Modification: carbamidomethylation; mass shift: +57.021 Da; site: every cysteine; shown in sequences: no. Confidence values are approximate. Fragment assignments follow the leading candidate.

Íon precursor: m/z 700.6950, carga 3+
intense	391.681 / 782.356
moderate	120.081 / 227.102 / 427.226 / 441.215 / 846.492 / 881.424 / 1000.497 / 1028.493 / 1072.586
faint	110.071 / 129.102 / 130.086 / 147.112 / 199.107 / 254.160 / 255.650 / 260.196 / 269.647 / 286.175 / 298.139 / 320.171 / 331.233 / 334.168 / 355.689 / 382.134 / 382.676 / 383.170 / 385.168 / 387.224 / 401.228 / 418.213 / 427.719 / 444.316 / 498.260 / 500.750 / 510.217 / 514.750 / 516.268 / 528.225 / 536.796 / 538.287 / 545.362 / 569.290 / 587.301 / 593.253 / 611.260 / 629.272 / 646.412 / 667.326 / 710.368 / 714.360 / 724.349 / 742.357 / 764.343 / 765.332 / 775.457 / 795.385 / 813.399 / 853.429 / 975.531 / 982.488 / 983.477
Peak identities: y1 +K = 147.112; y2 +L = 260.196; y3 +A = 331.233; y4 +L = 444.316; y5 +T = 545.362; y6 +T = 646.412; y7 +E = 775.457; y8 +A = 846.492; y9 +E = 975.531; y10 +P = 1072.586; y10++ = 536.796; b2 +RP = 254.160; b3 +F = 401.228; b4 +H = 538.287; b4++ = 269.647; b5 +E = 667.326; b5++ = 334.168; b6 +D = 782.356; b6++ = 391.681; b7 +V = 881.424; b7++ = 441.215; b8 +F = 1028.493; b8++ = 514.750; y1-H2O = 129.102; y1-NH3 = 130.086; b6-H2O = 764.343; b6-NH3 = 765.332; b6-H2O++ = 382.676; b6-NH3++ = 383.170; a7 = 853.429; a8 = 1000.497; int PE-CO = 199.107; int PE = 227.102; int TLA = 286.175; int PEA = 298.139; int HED = 382.134; int TTLA = 387.224; int PEAET = 528.225; int PEAETT = 629.272; immonium H = 110.071; immonium F = 120.081
Sequence: RPFHEDVFPEAETTLALK
Estimated probability: 99%
Mods: none
Molecular formula: C96H146N24O29
Calculated monoisotopic mass: 2099.0688 Da
Bond coverage: 16 of 17
Order taken from the database: R1-P2

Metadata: Fragment ions were generated by HCD. No biological sample was used; the peptides were synthesised.